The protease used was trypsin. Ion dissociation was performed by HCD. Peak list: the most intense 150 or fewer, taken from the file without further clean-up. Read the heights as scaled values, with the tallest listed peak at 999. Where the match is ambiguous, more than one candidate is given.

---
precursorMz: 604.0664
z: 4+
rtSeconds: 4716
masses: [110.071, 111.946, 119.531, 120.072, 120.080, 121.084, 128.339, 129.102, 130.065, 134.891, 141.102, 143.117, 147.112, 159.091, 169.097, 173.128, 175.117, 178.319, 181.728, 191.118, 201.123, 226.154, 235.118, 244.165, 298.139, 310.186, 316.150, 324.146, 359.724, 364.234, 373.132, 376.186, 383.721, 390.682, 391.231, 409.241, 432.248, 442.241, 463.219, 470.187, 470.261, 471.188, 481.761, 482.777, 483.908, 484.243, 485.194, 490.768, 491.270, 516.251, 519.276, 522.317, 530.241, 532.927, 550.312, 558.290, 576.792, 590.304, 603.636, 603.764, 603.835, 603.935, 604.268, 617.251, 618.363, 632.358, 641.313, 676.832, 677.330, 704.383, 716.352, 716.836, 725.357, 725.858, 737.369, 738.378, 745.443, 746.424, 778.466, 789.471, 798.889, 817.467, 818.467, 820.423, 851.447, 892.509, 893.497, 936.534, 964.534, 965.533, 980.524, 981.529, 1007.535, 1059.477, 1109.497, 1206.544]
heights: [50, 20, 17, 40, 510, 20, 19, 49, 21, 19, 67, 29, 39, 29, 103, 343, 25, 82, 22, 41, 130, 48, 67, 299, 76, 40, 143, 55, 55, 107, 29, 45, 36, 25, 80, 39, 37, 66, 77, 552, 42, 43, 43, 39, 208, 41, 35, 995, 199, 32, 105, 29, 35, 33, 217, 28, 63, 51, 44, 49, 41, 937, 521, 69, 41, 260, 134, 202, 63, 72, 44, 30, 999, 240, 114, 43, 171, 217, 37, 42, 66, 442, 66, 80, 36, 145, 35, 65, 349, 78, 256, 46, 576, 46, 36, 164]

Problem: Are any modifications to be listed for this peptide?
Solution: Nope.

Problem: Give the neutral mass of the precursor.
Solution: A neutral mass of 2412.236 Da follows from (m/z − 1.00728) × 4.

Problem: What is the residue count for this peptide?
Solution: 21 residues long.

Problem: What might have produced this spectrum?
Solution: LIHWPVAFPAEGDPHQNLFPK
Match confidence: firm

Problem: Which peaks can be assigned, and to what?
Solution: y1 = 147.11 | y2 = 244.17 | y3 = 391.23 | y5 = 618.36 | y7^2 = 442.24 | y8 = 980.52 | y8^2 = 490.77 | y10^2 = 576.79 | y11^2 = 641.31 | y12^2 = 676.83 | y13^2 = 725.36 | y13^3 = 483.91 | y14^2 = 798.89 | y14^3 = 532.93 | b3 = 364.23 | b4 = 550.31 | b6 = 746.42 | b7 = 817.47 | b7^2 = 409.24 | b8 = 964.53 | b8^2 = 482.78 | y1-18 = 129.10 | y2-18 = 226.15 | y13-18^2 = 716.35 | y13-17^2 = 716.84 | a4 = 522.32 | a7 = 789.47 | internal PA-28 = 141.10 | internal PA = 169.10 | internal PH = 235.12 | internal PAE = 298.14 | internal HW = 324.15 | internal AEGD = 373.13 | internal PAEGD = 470.19 | internal PHQNL = 590.30 | internal PHQNLF = 737.37 | Imm-H = 110.07 | Imm-F = 120.08 | Imm-W = 159.09 | Imm-F isotope = 121.08 | internal PAEGD isotope = 471.19 | y13^3 isotope = 484.24 | y8^2 isotope = 491.27 | y12^2 isotope = 677.33 | y13^2 isotope = 725.86 | internal PHQNLF isotope = 738.38 | b7 isotope = 818.47 | b8 isotope = 965.53 | y8 isotope = 981.53

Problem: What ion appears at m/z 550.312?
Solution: m/z 550.312 is identified as b4, representing the first 4 residues (LIHW), charge 1+.

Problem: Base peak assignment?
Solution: m/z 725.357 is y13^2: the last 13 residues (PAEGDPHQNLFPK), charge 2+.

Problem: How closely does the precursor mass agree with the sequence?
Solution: With a calculated m/z of 604.0667, the error comes to -0.6 ppm.